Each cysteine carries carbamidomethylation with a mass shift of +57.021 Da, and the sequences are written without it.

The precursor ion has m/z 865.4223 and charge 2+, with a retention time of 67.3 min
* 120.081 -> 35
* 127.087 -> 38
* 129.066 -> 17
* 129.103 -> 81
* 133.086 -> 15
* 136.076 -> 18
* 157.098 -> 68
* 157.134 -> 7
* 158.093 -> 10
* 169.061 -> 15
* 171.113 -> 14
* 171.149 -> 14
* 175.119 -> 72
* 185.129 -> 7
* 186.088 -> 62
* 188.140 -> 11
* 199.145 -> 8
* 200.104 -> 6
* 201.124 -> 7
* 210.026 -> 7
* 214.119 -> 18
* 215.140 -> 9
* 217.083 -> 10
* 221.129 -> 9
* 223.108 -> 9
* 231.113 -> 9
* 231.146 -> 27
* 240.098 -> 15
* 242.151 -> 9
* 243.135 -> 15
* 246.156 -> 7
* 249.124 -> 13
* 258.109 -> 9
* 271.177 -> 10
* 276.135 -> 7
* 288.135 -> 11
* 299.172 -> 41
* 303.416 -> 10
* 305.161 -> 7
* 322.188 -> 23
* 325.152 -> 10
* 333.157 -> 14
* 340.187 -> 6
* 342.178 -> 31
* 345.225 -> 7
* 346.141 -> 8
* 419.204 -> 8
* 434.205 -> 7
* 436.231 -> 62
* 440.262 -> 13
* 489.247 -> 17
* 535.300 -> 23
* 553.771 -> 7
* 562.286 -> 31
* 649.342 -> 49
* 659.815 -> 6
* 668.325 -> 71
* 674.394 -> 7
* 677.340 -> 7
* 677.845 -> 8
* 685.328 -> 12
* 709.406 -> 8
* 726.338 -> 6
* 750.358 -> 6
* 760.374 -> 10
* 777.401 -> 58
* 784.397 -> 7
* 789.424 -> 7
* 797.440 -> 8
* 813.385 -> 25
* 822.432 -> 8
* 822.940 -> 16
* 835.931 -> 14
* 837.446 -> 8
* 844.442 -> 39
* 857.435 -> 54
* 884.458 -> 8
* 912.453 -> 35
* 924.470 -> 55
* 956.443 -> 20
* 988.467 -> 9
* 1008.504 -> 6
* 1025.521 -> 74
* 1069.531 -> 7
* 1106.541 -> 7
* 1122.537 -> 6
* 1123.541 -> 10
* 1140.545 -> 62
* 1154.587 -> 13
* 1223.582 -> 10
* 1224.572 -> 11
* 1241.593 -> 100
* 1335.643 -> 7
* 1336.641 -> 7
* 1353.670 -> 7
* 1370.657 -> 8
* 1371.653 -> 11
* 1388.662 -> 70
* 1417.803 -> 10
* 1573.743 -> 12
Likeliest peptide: [Carbamyl]-IGQFTDTFQNVNFR [highly likely, 90%]
Modifications: carbamylation on the N-terminus
Precursor mass error: +4.7 ppm
Intensity explained: 56%
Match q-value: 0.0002
Source protein: PEP-CTERM protein-sorting domain-containing protein (NITINOP_3193, A0A0S4KVL6)
Order not fixed by the main ion series: none
Marked peaks:
mz,ion
175.119,y1
322.188,y2
436.231,y3
535.300,y4
649.342,y5
777.401,y6
924.470,y7
1025.521,y8
1140.545,y9
1241.593,y10
1388.662,y11
1573.743,y13
157.098,b1
214.119,b2
342.178,b3
489.247,b4
158.093,y1-NH3
305.161,y2-NH3
419.204,y3-NH3
760.374,y6-NH3
1122.537,y9-H2O
1223.582,y10-H2O
1224.572,y10-NH3
1370.657,y11-H2O
750.358,y12-NH3 2+
325.152,b3-NH3
129.103,a1
186.088,int(GQ)
217.083,int(TD)
221.129,int(FT-CO)
231.113,int(FT-H2O)
249.124,int(FT)
276.135,int(QF)
333.157,int(GQF)
434.205,int(GQFT)
120.081,F immonium
1371.653,y11-H2O isotope

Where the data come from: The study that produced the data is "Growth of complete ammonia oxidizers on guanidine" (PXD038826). Derived from Candidatus Nitrospira inopinata. Cells lysed in urea/thiourea, reduced with DTT, alkylated with iodoacetamide, trypsin digested, desalted on C18 ZipTips; nanoLC-MS on Q Exactive HF, Orbitrap MS 350-1550 m/z at 120,000 resolution. Proteins were cut into peptides with trypsin. MS2 spectra: HCD, acquired on Q Exactive HF.